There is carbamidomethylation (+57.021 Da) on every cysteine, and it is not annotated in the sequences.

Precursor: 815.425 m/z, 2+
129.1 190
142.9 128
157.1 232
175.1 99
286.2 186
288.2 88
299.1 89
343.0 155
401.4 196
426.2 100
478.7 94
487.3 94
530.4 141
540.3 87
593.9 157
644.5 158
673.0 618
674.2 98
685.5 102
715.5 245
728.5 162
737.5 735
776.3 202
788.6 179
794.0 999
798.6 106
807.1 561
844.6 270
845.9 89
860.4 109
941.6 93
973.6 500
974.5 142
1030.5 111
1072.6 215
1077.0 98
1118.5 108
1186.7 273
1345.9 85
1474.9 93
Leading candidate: [Carbamyl]-LEGTNVEEGKEIIR [strong]
Modified residues: carbamylation on the N-terminus | Matched intensity: 58% | Bond coverage: 12 of 13 | Protein: Succinate--CoA ligase [ADP-forming] subunit beta (sucC, A0A1S1P7B2) | Protein positions: 359-372 | Stretches of unproven order: G9-K10
Peak annotations: y13^2+ (737.5), y12^2+ (673.0), y8 (973.6), y10 (1186.7), y7 (844.6), y6 (715.5), b1 (157.1), y9 (1072.6), y3 (401.4), a1 (129.1), b2 (286.2), b13^2+ or y13-H2O^2+ (728.5), y11^2+ (644.5), y10^2+ (593.9), y8 isotope (974.5), y4 (530.4), b4-H2O (426.2), y1 (175.1), y8^2+ (487.3), y2 (288.2), b5-H2O (540.3)

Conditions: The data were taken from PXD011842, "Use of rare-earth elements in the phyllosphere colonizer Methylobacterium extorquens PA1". Organism: Methylorubrum extorquens PA1. Sample conditions: strain: PA1; material: bacterial cells. The proteins had been digested by trypsin. Run on Orbitrap Fusion, fragmented with HCD. Expect fragment mass errors of up to 0.5 m/z.